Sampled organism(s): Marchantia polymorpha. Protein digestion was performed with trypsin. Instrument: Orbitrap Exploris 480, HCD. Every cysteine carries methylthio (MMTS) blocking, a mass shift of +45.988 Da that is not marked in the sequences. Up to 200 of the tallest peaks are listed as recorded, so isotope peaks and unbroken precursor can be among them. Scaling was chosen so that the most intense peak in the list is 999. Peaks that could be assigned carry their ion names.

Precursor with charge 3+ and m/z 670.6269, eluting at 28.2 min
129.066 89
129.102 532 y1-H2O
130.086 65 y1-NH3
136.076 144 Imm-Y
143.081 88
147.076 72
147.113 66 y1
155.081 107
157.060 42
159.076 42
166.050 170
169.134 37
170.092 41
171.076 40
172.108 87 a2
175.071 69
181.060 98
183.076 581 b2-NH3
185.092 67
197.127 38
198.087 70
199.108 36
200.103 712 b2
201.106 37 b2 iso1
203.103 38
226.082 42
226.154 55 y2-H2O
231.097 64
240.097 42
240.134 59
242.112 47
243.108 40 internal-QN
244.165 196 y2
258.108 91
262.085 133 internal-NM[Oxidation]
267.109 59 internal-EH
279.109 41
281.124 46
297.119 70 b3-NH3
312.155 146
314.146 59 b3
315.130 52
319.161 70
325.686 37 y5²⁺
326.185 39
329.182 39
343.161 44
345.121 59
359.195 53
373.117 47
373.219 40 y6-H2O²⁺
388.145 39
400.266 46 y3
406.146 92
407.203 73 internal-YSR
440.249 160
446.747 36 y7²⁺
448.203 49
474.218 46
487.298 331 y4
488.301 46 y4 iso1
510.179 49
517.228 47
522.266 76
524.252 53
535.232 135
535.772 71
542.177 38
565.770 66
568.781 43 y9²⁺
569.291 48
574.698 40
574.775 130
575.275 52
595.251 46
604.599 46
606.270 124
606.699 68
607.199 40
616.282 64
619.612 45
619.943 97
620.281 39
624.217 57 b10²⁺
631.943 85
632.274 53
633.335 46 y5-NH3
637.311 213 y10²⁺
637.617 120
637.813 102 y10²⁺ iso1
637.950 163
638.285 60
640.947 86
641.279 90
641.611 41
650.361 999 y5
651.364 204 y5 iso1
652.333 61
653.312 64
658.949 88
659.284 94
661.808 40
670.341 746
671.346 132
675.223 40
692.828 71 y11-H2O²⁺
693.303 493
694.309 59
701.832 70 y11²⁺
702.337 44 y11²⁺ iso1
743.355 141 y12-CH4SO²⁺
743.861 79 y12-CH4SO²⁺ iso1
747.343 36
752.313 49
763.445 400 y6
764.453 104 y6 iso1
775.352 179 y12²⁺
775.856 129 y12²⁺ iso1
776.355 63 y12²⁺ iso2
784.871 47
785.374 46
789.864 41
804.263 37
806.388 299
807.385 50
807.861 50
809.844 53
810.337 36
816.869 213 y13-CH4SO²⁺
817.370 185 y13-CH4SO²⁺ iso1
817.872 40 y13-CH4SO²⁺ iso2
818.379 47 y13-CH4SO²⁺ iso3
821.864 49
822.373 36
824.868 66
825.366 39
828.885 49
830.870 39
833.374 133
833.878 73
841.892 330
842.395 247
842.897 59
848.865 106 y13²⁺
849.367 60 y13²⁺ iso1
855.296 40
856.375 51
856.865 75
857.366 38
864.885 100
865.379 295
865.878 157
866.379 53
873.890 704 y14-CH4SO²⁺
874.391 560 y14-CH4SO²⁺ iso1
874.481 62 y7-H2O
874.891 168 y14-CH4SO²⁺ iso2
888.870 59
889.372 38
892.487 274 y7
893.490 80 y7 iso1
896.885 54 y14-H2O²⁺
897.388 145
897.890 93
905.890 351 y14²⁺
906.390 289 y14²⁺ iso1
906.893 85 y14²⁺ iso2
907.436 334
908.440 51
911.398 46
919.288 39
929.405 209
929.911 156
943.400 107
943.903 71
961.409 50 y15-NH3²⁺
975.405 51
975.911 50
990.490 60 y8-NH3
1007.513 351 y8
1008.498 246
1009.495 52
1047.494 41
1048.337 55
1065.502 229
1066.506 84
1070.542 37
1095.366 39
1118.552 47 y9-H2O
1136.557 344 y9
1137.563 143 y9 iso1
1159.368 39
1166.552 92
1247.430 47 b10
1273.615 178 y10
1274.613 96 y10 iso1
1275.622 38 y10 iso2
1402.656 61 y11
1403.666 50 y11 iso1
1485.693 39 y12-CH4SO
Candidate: AQNM[Oxidation]M[Oxidation]EHEDEIYSRPK
Match probability: 0.99
Lower-ranked matches: none
Elemental formula: C82H128N24O31S2
Explained intensity: 49%
Backbone bonds with an ion: 14 of 15
Measured neutral mass: 2008.859 Da